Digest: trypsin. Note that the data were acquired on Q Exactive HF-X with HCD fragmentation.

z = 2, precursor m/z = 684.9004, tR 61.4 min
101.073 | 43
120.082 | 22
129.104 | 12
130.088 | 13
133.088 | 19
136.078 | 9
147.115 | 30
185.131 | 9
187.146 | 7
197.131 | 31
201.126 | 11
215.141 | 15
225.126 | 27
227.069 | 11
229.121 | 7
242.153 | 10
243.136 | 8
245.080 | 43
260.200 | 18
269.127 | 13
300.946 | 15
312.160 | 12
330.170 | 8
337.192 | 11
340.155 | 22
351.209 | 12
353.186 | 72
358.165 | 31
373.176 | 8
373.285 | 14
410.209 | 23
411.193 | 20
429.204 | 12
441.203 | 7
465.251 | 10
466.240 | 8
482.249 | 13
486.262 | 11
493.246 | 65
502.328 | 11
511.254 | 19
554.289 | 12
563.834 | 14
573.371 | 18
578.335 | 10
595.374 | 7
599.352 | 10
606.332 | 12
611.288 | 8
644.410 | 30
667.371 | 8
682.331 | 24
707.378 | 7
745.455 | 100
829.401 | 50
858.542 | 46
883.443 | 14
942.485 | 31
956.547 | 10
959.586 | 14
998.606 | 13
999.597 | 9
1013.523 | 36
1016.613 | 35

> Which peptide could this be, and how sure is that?
[-17.0265]-QLQGTITAAELLK
How sure: 99%

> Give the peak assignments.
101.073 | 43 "Imm-Q"
120.082 | 22 "unknown"
129.104 | 12 "y1-H2O"
130.088 | 13 "y1-NH3"
133.088 | 19 "unknown"
136.078 | 9 "unknown"
147.115 | 30 "y1"
185.131 | 9 "unknown"
187.146 | 7 "internal TI-CO"
197.131 | 31 "a2"
201.126 | 11 "unknown"
215.141 | 15 "internal TI"
225.126 | 27 "b2"
227.069 | 11 "unknown"
229.121 | 7 "unknown"
242.153 | 10 "internal LQ"
243.136 | 8 "internal EL"
245.080 | 43 "unknown"
260.200 | 18 "y2"
269.127 | 13 "unknown"
300.946 | 15 "unknown"
312.160 | 12 "unknown"
330.170 | 8 "unknown"
337.192 | 11 "unknown"
340.155 | 22 "unknown"
351.209 | 12 "unknown"
353.186 | 72 "b3"
358.165 | 31 "unknown"
373.176 | 8 "internal TAAE"
373.285 | 14 "y3"
410.209 | 23 "b4"
411.193 | 20 "unknown"
429.204 | 12 "unknown"
441.203 | 7 "unknown"
465.251 | 10 "unknown"
466.240 | 8 "unknown"
482.249 | 13 "unknown"
486.262 | 11 "unknown"
493.246 | 65 "b5-H2O"
502.328 | 11 "y4"
511.254 | 19 "b5"
554.289 | 12 "unknown"
563.834 | 14 "y11-H2O^2"
573.371 | 18 "y5"
578.335 | 10 "unknown"
595.374 | 7 "unknown"
599.352 | 10 "unknown"
606.332 | 12 "b6-H2O"
611.288 | 8 "unknown"
644.410 | 30 "y6"
667.371 | 8 "unknown"
682.331 | 24 "unknown"
707.378 | 7 "b7-H2O"
745.455 | 100 "y7"
829.401 | 50 "unknown"
858.542 | 46 "y8"
883.443 | 14 "unknown"
942.485 | 31 "unknown"
956.547 | 10 "unknown"
959.586 | 14 "y9"
998.606 | 13 "y10-H2O"
999.597 | 9 "unknown"
1013.523 | 36 "unknown"
1016.613 | 35 "y10"
Apparently also in the isolation window: EDIALFAEMGFK, 2+, precursor 685.84. Ions: b2 245.08, y3 351.21, b3 358.17, b4 429.20, y4 482.25, y6 682.33, y7 829.40, y8 942.49, y9 1013.52